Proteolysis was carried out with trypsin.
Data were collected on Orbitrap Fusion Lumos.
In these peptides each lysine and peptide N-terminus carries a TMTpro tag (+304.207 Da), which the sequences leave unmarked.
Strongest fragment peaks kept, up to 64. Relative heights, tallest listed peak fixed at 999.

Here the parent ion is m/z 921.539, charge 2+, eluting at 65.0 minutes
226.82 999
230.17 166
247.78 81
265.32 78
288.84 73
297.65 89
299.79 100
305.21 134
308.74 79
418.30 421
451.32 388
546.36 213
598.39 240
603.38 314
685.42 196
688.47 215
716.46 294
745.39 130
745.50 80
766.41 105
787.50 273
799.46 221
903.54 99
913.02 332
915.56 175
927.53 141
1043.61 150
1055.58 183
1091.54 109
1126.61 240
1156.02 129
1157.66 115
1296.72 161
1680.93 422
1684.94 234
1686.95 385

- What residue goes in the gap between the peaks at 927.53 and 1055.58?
  The two peaks differ by 128.05; this matches glutamine (Q), residue mass 128.06.

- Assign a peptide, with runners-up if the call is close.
  1) LQGIAQQNSFK	firm

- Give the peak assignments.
  451.32 y1, 598.39 y2, 685.42 y3, 799.46 y4, 927.53 y5, 1055.58 y6, 1126.61 y7, 1296.72 y9, 418.30 b1, 546.36 b2, 603.38 b3, 716.46 b4, 787.50 b5, 915.56 b6, 1043.61 b7, 1157.66 b8, 688.47 a4, 913.02 prec-NH3++, 305.21 intact tag

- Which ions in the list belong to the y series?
  y1, y2, y3, y4, y5, y6, y7 and y9.